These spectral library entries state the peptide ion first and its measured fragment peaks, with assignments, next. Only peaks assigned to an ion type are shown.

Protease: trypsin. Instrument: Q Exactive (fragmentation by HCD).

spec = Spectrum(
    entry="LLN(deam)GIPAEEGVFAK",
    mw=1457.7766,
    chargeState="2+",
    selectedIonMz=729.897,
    peaks=[
    (120.081,10.9,"Imm-F"),
    (129.102,9.6,"y1-H2O"),
    (130.086,5.3,"y1-NH3"),
    (147.112,9.2,"y1"),
    (169.097,7.1,"internal-PA"),
    (199.180,62.6,"a2"),
    (218.149,6.6,"y2"),
    (227.174,19.4,"b2"),
    (286.139,44.9,"internal-LN(deam)G"),
    (298.138,15.6,"internal-PAE"),
    (365.218,11.7,"y3"),
    (371.228,26.8,"a4"),
    (399.226,22.4,"b4"),
    (427.180,11.1,"internal-PAEE"),
    (474.244,23.1,"y9++"),
    (484.203,8.6,"internal-PAEEG"),
    (521.310,11.9,"y5"),
    (583.269,18.0,"internal-PAEEGV"),
    (650.349,11.8,"y6"),
    (779.388,11.0,"y7"),
    (850.430,8.2,"y8"),
    (947.482,100.0,"y9"),
    (1232.616,21.3,"y12")
]
)
Match confidence: 99%

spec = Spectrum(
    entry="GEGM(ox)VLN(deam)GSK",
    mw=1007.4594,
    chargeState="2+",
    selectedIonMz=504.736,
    peaks=[
    (129.102,81.0,"y1-H2O"),
    (130.086,31.1,"y1-NH3"),
    (147.113,70.6,"y1"),
    (159.076,56.9,"a2"),
    (187.071,38.8,"b2"),
    (244.093,27.1,"b3"),
    (291.165,46.9,"y3"),
    (406.192,100.0,"y4"),
    (519.277,48.7,"y5"),
    (618.349,38.5,"y6"),
    (758.401,26.2,"y8-CH4SO")
]
)
Match confidence: 99%

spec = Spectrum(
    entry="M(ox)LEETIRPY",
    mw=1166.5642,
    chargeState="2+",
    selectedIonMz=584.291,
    peaks=[
    (136.075,8.8,"Imm-Y"),
    (197.128,15.5,"b2-CH4SO"),
    (233.131,100.0,"a2"),
    (261.127,28.7,"b2"),
    (279.133,24.9,"y2"),
    (326.172,21.2,"b3-CH4SO"),
    (390.168,18.7,"b3"),
    (435.234,19.3,"y3"),
    (548.319,20.0,"y4"),
    (552.288,8.2,"precursor-CH4SO++"),
    (649.366,33.5,"y5"),
    (760.402,9.8,"y6-H2O"),
    (778.409,55.4,"y6"),
    (889.442,18.5,"b7"),
    (890.432,10.1,"y7-NH3"),
    (907.451,81.8,"y7"),
    (1020.532,15.6,"y8")
]
)
Match confidence: 99%